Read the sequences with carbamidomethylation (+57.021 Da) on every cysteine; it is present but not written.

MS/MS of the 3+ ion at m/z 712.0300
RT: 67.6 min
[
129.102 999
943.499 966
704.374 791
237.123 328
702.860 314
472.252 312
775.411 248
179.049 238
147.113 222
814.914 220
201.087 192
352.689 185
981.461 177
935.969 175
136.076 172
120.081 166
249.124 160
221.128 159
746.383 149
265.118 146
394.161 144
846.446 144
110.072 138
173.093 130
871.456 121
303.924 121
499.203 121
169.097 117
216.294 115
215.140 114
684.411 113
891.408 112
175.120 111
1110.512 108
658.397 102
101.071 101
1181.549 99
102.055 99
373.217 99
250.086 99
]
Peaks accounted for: 175.120 y1 +R | 373.217 y3 +PT | 704.374 y6 +PFS | 352.689 y6++ | 775.411 y7 +A | 846.446 y8 +A | 943.499 y9 +P | 472.252 y9++ | 173.093 b2 +TA | 658.397 b6 | 101.071 imm Q | 120.081 imm F
Candidate: TAKPFLGSM[+15.9949]NQPAAPFSPTR [high]
Modifications: oxidation on M9; Chemical formula: C95H148N26O28S; Precursor error: +0.2 ppm; Intensity explained: 39%; Taxon: Mus musculus; Measured neutral mass: 2133.068 Da; Order taken from the database: T1-A2, K3-L6, G7-Q11, P15-S17, P18-T19

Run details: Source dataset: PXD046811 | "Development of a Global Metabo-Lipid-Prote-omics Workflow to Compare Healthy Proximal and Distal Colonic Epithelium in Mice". Derived from Mus musculus. The sample: genotype: wild type; health: healthy. Digestion enzyme: trypsin. Fragmentation was carried out by HCD, with Q Exactive HF-X as the instrument.